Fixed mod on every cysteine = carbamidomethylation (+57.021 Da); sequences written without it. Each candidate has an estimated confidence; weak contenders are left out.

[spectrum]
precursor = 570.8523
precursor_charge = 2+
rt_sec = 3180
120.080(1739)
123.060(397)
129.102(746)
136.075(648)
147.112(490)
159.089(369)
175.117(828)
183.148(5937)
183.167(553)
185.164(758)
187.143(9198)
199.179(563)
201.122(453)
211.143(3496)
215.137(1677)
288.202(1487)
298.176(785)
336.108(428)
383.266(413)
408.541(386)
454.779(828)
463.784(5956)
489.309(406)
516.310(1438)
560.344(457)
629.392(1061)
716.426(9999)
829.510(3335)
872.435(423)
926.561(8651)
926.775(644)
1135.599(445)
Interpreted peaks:
- y6, 716.426
- a2, 187.143
- y8, 926.561
- y8++, 463.784
- int IP-CO, 183.148
- int IP, 211.143
- y7, 829.510
- b2, 215.137
- y2, 288.202
- y4, 516.310
- y5, 629.392
- y8-H2O++, 454.779
- y1, 175.117
- int PLS, 298.176
- int LS, 201.122
Peptide: TIPLSIVELR (0.99)
Modified residues: none | Mass error: -1.2 ppm | Cleavages seen: 7 of 9 | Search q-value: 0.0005 | Protein's organism: Caenorhabditis elegans | Precursor neutral mass: 1139.690 Da | Order not shown by the fragments: T1-I2, V7-E8

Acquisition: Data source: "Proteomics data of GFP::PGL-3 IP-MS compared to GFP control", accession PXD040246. Origin (species): Caenorhabditis elegans. Sample details: material: embryos; treatment: heat stress (26 °C); extract: GFP-Trap immunoprecipitation. The digest was prepared with trypsin. MS/MS on Orbitrap Exploris 480, fragmentation by HCD.